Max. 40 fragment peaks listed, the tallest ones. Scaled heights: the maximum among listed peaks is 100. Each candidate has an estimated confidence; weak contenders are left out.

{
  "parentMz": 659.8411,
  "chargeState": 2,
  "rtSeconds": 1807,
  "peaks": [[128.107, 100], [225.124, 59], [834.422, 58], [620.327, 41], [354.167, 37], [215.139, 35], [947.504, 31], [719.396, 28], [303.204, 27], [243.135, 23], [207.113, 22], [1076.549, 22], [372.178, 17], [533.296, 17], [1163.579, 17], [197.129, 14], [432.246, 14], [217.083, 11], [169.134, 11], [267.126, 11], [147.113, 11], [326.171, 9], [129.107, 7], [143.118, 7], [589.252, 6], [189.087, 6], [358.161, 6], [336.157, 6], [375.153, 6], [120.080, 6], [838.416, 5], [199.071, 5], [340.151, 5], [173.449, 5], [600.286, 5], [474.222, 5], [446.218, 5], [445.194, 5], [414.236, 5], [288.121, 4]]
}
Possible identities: {"[Acetyl]-LSEIDVSTEGVK": "85%"}
Modifications: acetylation on the N-terminus
Monoisotopic mass: 1317.6664 Da
Share of listed intensity explained: 83%
Bond coverage: 10 of 11
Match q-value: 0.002
Observed mass: 1317.668 Da
Fragment assignments:
y1	147.11
y3	303.20
y4	432.25
y5	533.30
y6	620.33
y7	719.40
y8	834.42
y9	947.50
y10	1076.55
y11	1163.58
b2	243.14
b3	372.18
b5	600.29
y4-H2O	414.24
b2-H2O	225.12
b3-H2O	354.17
a1	128.11
a2	215.14
int. ST	189.09
int. SE-H2O	199.07
int. SE	217.08
int. TEG	288.12
int. EID-H2O	340.15
int. EID	358.16
int. STEG	375.15
int. SEID	445.19

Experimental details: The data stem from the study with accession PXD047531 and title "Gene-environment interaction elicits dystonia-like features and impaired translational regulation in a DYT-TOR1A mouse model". Organism of origin: Mus musculus. The sample: material: cerebral cortex; treatment: naive (no nerve injury); fraction: 5. Digestion protease: trypsin. The fragmentation method was HCD, and the measurements were made on Orbitrap Fusion.